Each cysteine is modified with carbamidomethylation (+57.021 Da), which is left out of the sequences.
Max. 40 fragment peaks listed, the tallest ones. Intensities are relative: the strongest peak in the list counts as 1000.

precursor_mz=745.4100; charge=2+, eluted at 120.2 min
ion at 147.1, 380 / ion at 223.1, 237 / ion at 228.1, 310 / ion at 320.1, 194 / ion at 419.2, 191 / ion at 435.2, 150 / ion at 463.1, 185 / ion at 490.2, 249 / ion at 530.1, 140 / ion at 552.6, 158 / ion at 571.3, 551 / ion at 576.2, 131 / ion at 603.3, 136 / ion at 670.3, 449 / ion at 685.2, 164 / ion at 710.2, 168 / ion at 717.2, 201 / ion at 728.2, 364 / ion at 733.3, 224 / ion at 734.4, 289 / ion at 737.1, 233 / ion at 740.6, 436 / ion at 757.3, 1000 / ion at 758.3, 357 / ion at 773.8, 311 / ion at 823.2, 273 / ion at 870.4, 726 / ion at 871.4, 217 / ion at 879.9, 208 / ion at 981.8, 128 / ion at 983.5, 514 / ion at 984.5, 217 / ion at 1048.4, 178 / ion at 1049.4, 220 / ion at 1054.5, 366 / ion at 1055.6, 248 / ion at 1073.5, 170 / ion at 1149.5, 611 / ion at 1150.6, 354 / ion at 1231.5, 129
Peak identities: 147.1: y1 | 228.1: b3 | 717.2: y14^2 | 733.3: y7 | 737.1: parent-NH3^2 | 757.3: b8 | 758.3: b8 M+1 | 1048.4: y10 | 1149.5: y11 | 1150.6: y11 M+1
What it could be:
1. GGIITSDIGDLTLSK, 75%
2. other, 25%
Measured neutral mass: 1488.805 Da

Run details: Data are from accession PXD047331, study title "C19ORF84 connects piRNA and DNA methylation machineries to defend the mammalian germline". The specimen is from Mus musculus. The peptides result from digestion with trypsin. For these measurements the instrument was Orbitrap Fusion Lumos and fragmentation was done by HCD. Fragment m/z values are accurate only to about 0.5.